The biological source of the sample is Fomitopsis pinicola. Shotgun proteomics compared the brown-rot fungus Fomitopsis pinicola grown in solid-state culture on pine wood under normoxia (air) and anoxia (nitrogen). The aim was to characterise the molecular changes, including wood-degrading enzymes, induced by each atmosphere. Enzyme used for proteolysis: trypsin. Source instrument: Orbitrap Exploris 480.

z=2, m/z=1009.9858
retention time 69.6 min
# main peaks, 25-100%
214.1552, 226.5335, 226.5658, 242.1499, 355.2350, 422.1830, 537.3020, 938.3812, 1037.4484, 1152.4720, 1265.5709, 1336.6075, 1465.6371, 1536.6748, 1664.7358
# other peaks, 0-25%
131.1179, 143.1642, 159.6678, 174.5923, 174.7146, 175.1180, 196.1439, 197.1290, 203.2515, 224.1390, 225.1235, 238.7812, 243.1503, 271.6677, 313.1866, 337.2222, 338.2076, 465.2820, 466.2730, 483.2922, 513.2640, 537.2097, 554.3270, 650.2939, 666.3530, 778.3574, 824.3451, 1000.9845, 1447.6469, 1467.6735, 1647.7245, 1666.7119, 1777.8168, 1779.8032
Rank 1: QLLQAEAIDVC(+57.02)QIDSC(+57.02)R (prob. 99%)
PTMs: carbamidomethylation on C11 and carbamidomethylation on C16 | Chemical formula: C82H139N25O30S2 | Calculated monoisotopic mass: 2017.9561 Da | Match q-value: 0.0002 | From protein: L-fuconate dehydratase (FOMPIDRAFT_1056027, S8DII5) | Position in protein: 338-354 | Precursor neutral mass: 2017.957 Da | Stretches of unproven order: Q1-L2, S15-C16
Peak identities:
- 175.1180: y1
- 422.1830: y3
- 537.2097: y4
- 650.2939: y5
- 778.3574: y6
- 938.3812: y7
- 1037.4484: y8
- 1152.4720: y9
- 1265.5709: y10
- 1336.6075: y11
- 1465.6371: y12
- 1536.6748: y13
- 1664.7358: y14
- 1777.8168: y15
- 242.1499: b2
- 355.2350: b3
- 483.2922: b4
- 554.3270: b5
- 1447.6469: y12-H2O
- 1647.7245: y14-NH3
- 824.3451: y14-NH3(2+)
- 224.1390: b2-H2O
- 225.1235: b2-NH3
- 337.2222: b3-H2O
- 338.2076: b3-NH3
- 465.2820: b4-H2O
- 466.2730: b4-NH3
- 537.3020: b5-NH3
- 666.3530: b6-NH3
- 214.1552: a2
- 1000.9845: p-H2O(2+)
- 313.1866: int. LQA